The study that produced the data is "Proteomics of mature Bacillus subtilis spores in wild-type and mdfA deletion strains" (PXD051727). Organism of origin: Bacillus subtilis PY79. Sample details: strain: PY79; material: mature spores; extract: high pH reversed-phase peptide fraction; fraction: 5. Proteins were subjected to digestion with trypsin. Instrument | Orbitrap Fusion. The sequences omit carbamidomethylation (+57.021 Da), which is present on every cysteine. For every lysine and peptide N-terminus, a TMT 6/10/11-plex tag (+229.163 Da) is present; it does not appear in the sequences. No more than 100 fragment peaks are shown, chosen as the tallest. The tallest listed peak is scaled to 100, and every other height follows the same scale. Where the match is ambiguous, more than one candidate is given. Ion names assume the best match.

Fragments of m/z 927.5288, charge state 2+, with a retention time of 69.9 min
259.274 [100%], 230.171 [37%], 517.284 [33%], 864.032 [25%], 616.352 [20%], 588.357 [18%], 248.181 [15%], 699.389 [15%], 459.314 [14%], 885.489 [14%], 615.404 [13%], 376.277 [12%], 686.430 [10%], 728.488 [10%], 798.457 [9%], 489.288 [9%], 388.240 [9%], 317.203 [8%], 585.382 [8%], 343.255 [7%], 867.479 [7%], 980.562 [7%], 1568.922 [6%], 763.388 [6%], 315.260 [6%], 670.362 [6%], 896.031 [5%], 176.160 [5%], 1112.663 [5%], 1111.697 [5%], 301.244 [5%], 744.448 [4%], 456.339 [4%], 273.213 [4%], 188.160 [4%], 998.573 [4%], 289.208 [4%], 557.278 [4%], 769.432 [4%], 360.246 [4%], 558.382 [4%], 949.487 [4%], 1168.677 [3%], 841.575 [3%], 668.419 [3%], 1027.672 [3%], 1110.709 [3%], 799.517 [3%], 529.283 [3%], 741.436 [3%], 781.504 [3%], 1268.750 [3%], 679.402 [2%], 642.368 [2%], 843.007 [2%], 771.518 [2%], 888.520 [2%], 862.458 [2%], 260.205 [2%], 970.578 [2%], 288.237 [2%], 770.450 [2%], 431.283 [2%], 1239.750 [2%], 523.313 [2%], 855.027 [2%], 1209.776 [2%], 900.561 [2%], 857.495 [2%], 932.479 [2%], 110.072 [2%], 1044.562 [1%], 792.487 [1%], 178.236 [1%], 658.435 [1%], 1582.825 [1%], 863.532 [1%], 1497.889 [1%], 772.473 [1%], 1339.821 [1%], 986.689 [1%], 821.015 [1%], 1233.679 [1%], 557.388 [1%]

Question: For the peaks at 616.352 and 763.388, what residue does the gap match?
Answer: The observed gap, 147.036, agrees with the residue mass of methionine (M) with oxidation, 147.035.

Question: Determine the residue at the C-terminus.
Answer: K, lysine.

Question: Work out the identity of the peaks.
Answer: y1 (376.277), y2 (523.313), y4 (679.402), y5 (792.487), y12^2+ (769.432), b1 (317.203), b2 (388.240), b3 (517.284), b4 (616.352), b5 (763.388), b6 (862.458), b7 (949.487), y2-CH4SO (459.314), y3-CH4SO (558.382), y4-CH4SO (615.404), y5-CH4SO (728.488), y6-CH4SO (841.575), y8-CH4SO (1027.672), b5-CH4SO (699.389), b6-CH4SO (798.457), b7-CH4SO (885.489), b8-CH4SO (998.573), b8-H2O (1044.562), b10-CH4SO (1168.677), a1 (289.208), a2 (360.246), a3 (489.288), a4 (588.357), cleaved tag (230.171)

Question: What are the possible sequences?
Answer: SAEVM(ox)VSILGVM(ox)K
Estimated confidence: high

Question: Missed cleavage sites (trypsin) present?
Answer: None.

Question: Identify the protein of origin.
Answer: Surfactin synthase subunit 2 (srfAB, Q04747), residues 1556 to 1568.

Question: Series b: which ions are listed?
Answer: b1, b2, b3, b4, b5, b6 and b7.

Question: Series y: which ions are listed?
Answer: y1, y2, y4, y5 and y12.